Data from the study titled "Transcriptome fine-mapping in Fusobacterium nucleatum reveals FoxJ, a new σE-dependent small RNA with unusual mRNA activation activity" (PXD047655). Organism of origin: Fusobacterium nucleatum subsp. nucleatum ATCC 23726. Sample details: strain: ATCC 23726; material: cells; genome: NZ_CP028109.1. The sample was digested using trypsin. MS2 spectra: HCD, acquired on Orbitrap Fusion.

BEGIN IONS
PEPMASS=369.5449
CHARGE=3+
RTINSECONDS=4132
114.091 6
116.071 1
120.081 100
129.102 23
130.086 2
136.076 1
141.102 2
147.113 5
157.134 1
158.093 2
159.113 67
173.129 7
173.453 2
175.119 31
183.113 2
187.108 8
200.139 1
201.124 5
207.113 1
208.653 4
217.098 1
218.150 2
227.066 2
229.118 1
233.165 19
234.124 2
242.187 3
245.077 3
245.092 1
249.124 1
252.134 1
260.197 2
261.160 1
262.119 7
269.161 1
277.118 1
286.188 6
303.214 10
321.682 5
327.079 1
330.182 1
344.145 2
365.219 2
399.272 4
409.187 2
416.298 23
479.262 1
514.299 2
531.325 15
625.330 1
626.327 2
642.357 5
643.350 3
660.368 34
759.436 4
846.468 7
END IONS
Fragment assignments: 175.119 -> y1, 303.214 -> y2, 416.298 -> y3, 208.653 -> y3 2+, 531.325 -> y4, 660.368 -> y5, 759.436 -> y6, 846.468 -> y7, 261.160 -> b2, 158.093 -> y1-NH3, 286.188 -> y2-NH3, 399.272 -> y3-NH3, 200.139 -> y3-NH3 2+, 514.299 -> y4-NH3, 642.357 -> y5-H2O, 321.682 -> y5-H2O 2+, 330.182 -> b3-H2O, 233.165 -> a2, 159.113 -> int SV-CO, 173.129 -> int IS-CO, 183.113 -> int IS-H2O, 187.108 -> int SV, 201.124 -> int IS, 227.066 -> int ED-H2O, 229.118 -> int VE, 242.187 -> int LK, 245.077 -> int ED, 344.145 -> int VED, 120.081 -> imm F
Proposed peptide: FISVEDLKR
Probability: 99%
Modifications: none | Elemental formula: C50H83N13O15 | Precursor mass error: -0.3 ppm | Intensity explained: 83% | Cleavages seen: 7 of 8 | Protein match: DNA polymerase III PolC-type (polC, D5RFY0) | Precursor neutral mass: 1105.613 Da | Order taken from the database: F1-I2